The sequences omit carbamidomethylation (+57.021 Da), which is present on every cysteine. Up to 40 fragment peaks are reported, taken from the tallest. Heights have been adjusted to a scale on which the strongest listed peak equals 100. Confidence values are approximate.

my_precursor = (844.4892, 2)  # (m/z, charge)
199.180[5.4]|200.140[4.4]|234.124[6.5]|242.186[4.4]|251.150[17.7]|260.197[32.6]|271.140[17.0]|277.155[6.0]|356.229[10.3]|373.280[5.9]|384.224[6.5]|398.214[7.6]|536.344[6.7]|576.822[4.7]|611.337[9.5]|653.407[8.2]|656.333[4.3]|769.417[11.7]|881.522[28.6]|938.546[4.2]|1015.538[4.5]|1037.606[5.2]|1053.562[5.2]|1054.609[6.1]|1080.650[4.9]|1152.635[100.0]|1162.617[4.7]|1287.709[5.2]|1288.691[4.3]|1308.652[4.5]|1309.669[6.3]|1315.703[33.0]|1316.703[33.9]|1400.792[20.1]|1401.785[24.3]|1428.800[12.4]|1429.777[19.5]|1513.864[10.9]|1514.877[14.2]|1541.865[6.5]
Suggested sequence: VGNIIRLDGVDYLLK - 99%
Calculated monoisotopic mass: 1686.9669 Da | Mass error: -1.8 ppm | Bond coverage: 10 of 14 | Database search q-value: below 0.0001 | Protein match: Rib72 protein-like protein (LMXM_36_6380, E9AU74) | Taxon: Leishmania mexicana | Measured neutral mass: 1686.964 Da
Explained peaks:
* 242.186 = y2-H2O
* 260.197 = y2
* 271.140 = b3
* 277.155 = YL internal
* 356.229 = a4
* 373.280 = y3
* 384.224 = b4
* 536.344 = y4
* 576.822 = b11²⁺
* 653.407 = b6
* 881.522 = b8
* 938.546 = b9
* 1037.606 = b10
* 1152.635 = b11
* 1287.709 = a12
* 1315.703 = b12
* 1316.703 = b12 isotope
* 1513.864 = y13-H2O
* 1514.877 = y13-H2O isotope
* 1541.865 = b14

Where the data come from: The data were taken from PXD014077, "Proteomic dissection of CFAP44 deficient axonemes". This one is from Leishmania mexicana MHOM/GT/2001/U1103. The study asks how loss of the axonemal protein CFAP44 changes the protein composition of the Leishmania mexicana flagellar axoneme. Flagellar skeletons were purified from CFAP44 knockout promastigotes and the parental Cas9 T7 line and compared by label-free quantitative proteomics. Conditions of this sample: strain: MHOM/GT/2001/U1103 Cas9 T7; material: flagellar skeletons (axonemes) of promastigotes; genotype: parental (Cas9 T7); extract: detergent- and salt-insoluble flagellar skeleton fraction. Protease: trypsin. Mass spectrometer Q Exactive, fragmentation HCD.